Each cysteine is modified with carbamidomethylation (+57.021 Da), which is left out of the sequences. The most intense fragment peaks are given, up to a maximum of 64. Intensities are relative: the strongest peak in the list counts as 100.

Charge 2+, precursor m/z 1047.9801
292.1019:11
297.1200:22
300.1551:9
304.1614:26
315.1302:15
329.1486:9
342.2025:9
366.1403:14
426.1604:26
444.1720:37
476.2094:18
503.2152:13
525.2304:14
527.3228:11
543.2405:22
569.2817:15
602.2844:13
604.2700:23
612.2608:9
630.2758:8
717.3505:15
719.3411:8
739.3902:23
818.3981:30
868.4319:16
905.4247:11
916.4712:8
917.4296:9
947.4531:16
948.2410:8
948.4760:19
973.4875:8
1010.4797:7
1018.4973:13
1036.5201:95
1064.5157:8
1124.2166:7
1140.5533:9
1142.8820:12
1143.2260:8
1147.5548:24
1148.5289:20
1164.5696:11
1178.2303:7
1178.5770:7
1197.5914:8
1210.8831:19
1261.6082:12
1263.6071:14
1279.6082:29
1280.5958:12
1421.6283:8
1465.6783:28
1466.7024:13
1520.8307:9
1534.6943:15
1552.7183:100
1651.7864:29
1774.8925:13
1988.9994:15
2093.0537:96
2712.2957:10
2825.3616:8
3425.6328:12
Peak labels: y4 = 569.2817, y6 +GL = 739.3902, y7 +E = 868.4319, y9 +PA = 1036.5201, y10 +Q = 1164.5696, y11 +D = 1279.6082, y12 +W = 1465.6783, y13 +S = 1552.7183, y14 +V = 1651.7864, b3 +ENA = 315.1302, b4 +E = 444.1720, b5 +V = 543.2405, b6 +S = 630.2758, y10-NH3 = 1147.5548, y13-H2O = 1534.6943, y16-H2O 2+ = 917.4296, b3-H2O = 297.1200, b4-H2O = 426.1604, b5-H2O = 525.2304, b6-H2O = 612.2608, internal AEV = 300.1551
Leading candidate: ENAEVSWDQPAEGLHNWI
Match confidence: 99%
Formula: C93H131N25O31 | Matched intensity: 47% | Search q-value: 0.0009 | Measured neutral mass: 2093.946 Da | Termini: one end was not made by the enzyme

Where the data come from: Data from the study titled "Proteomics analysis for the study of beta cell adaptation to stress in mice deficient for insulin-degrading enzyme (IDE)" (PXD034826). Derived from Mus musculus. Experimental condition: strain: NOD; material: pancreatic islets. Digest: trypsin. Measurements were performed with timsTOF as the instrument. Charge deconvolution was applied to those fragments whose charge was readable.